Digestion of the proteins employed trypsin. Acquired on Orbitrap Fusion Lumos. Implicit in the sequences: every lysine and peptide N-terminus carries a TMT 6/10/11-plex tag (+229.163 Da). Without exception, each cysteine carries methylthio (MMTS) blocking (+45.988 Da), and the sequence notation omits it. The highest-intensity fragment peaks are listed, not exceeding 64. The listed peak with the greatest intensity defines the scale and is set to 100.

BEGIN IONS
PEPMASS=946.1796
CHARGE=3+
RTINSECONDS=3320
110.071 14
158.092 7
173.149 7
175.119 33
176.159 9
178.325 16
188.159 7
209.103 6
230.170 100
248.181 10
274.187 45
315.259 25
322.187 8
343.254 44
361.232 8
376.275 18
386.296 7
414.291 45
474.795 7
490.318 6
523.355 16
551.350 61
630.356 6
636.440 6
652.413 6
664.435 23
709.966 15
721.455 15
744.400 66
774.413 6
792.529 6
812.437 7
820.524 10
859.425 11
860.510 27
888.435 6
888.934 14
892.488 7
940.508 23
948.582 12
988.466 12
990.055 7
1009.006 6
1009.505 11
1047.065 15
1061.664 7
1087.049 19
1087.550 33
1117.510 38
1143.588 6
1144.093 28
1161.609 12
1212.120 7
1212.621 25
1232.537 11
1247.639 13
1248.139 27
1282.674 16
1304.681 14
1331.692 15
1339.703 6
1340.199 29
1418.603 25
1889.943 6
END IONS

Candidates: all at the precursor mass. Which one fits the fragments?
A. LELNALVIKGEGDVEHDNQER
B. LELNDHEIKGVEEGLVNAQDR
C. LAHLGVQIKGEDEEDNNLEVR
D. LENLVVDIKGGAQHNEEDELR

Chosen: C (LAHLGVQIKGEDEEDNNLEVR). For the b and y ions, the match counts are 4 for A, 4 for B, 28 for C and 4 for D.

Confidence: very high
Labelled peaks: 175.119 is y1; 274.187 is y2; 630.356 is y5; 744.400 is y6; 859.425 is y7; 988.466 is y8; 1117.510 is y9; 1232.537 is y10; 1418.603 is y12; 888.435 is y13^2+; 1009.006 is y15^2+; 1087.049 is y17^2+; 1143.588 is y18^2+; 1212.120 is y19^2+; 1247.639 is y20^2+; 343.254 is b1; 414.291 is b2; 551.350 is b3; 664.435 is b4; 721.455 is b5; 361.232 is b5^2+; 820.524 is b6; 948.582 is b7; 474.795 is b7^2+; 1061.664 is b8; 709.966 is b9^2+; 860.510 is b12^2+; 1047.065 is b15^2+; 158.092 is y1-17; 315.259 is a1; 386.296 is a2; 523.355 is a3; 636.440 is a4; 792.529 is a6; 940.508 is precursor-17^3+; 209.103 is internal AH; 322.187 is internal AHL; 110.071 is imm H; 230.170 is intact tag; 1009.505 is y15^2+ 13C; 1087.550 is y17^2+ 13C; 1248.139 is y20^2+ 13C